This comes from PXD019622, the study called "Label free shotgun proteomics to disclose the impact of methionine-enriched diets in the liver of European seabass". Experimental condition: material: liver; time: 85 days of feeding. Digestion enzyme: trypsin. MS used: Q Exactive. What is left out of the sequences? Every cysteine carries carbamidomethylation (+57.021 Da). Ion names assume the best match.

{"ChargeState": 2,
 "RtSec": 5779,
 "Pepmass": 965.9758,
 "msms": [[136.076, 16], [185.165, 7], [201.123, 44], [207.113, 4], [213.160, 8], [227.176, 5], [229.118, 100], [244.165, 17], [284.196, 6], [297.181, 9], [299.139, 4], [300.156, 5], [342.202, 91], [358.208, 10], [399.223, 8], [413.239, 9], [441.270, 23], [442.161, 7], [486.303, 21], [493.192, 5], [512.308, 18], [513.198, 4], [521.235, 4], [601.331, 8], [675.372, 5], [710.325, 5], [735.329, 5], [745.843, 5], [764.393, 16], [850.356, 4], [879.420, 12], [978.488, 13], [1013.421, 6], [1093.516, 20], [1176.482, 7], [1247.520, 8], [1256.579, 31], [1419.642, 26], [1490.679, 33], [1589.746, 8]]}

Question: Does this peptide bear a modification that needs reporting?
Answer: No, there is none to report.

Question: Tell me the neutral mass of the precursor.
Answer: 1929.937 Da, which is the difference m/z − 1.00728 multiplied by 2.

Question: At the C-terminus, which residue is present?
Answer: K, lysine.

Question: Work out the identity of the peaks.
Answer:
- y2, 244.165
- y3, 358.208
- y4, 486.303
- y5, 601.331
- y6, 764.393
- y7, 879.420
- y8, 978.488
- y9, 1093.516
- y10, 1256.579
- y11, 1419.642
- y11++, 710.325
- y12, 1490.679
- y12++, 745.843
- y13, 1589.746
- b2, 229.118
- b3, 342.202
- b4, 441.270
- b5, 512.308
- b6, 675.372
- a2, 201.123
- int LV-CO, 185.165
- int LV, 213.160
- int LL, 227.176
- int LVA, 284.196
- int YYD, 442.161
- int YDVD, 493.192
- int AYYD, 513.198
- int YDKN, 521.235
- imm Y, 136.076

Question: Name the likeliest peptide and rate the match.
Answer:
1) DLLVAYYDVDYDKNPK: 99%

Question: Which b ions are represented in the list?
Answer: b2, b3, b4, b5 and b6.

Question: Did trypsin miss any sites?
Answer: Number missed: 1, directly after K13.

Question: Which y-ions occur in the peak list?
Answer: y2, y3, y4, y5, y6, y7, y8, y9, y10, y11, y12 and y13.

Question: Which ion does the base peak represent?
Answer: m/z 229.118 is due to b2, that is, the first 2 residues (DL), charge 1+.